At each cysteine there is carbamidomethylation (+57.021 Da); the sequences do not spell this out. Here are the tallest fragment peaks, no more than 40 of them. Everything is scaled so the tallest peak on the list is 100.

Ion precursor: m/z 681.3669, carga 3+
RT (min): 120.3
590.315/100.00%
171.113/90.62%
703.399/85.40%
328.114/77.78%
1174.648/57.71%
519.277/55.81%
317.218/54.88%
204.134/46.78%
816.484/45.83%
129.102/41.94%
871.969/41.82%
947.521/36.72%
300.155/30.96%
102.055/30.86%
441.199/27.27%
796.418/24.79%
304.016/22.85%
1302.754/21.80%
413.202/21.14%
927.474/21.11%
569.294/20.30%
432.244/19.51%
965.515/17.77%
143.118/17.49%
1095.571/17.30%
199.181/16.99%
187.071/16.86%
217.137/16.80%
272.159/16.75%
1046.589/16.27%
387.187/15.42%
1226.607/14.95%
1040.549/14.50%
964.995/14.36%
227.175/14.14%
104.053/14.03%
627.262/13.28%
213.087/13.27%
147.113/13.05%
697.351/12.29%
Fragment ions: 590.315 -> y6 | 171.113 -> b2 | 703.399 -> y7 | 328.114 -> internal-PDD | 1174.648 -> y12 | 519.277 -> y5 | 317.218 -> y3 | 204.134 -> y2 | 816.484 -> y8 | 129.102 -> y1-18 | 871.969 -> y17(2+) | 947.521 -> y9 | 300.155 -> b3 | 102.055 -> Imm-E | 441.199 -> internal-PDDL | 1302.754 -> y13 | 569.294 -> internal-PDDLK | 432.244 -> y4 | 143.118 -> a2 | 1095.571 -> b11 | 199.181 -> internal-LL-28 | 187.071 -> internal-GE | 272.159 -> a3 | 1046.589 -> y10 | 387.187 -> internal-LASD | 1226.607 -> b12 | 964.995 -> y19(2+) | 227.175 -> internal-LL | 104.053 -> Imm-M | 627.262 -> b6 | 213.087 -> internal-PD | 147.113 -> y1
Ranked matches:
1. IGEPDDLKGAVMLLASDLGK (confident)
Calculated monoisotopic mass: 2041.0765 Da; Error: +1.1 ppm; Intensity explained: 88%; Bonds covered: 16 of 19; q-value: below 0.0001; Protein match: 3-oxoacyl-[acyl-carrier-protein] reductase (HCBAA847_0755, A0AAI8QGS3); Organism: Helicobacter cinaedi; Measured neutral mass: 2041.079 Da

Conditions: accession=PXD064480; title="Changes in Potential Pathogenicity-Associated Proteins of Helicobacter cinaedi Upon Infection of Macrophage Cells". The sample analysed here came from Helicobacter cinaedi CCUG 18818 = ATCC BAA-847. Bacterial cells lysed in SDS/urea, reduced with DTT, alkylated with iodoacetamide, trypsin digested, StageTip desalted; nanoLC on 50 cm C18 column, Q Exactive HF-X DDA top-15 HCD; Mascot and X! Tandem search. Sample details: strain: ATCC BAA-847. Digestion protease: trypsin.